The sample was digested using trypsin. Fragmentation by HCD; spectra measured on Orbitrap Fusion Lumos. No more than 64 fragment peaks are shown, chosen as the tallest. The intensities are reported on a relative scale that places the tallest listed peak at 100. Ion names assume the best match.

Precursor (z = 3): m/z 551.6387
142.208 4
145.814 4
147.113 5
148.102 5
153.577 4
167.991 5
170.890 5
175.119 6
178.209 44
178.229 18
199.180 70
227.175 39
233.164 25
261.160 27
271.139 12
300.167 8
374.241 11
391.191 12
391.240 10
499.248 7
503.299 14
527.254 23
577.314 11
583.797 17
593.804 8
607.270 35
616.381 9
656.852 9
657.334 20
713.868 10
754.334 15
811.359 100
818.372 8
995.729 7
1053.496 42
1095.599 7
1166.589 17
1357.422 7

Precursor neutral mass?
Neutral mass = 3 × (m/z − 1.00728) = 1651.894 Da.

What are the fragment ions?
175.119 → y1
199.180 → a2
227.175 → b2
233.164 → internal LF-CO
261.160 → internal LF
300.167 → internal K(+114.04)G
391.191 → y3
503.299 → internal FLK(+114.04)
527.254 → y8²⁺
583.797 → y9²⁺
607.270 → y5
616.381 → internal LFLK(+114.04)
657.334 → y10²⁺
713.868 → y11²⁺
754.334 → y6
811.359 → y7
1053.496 → y8
1166.589 → y9

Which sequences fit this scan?
1. LLLFLK(+114.04)GFSESER, 0.99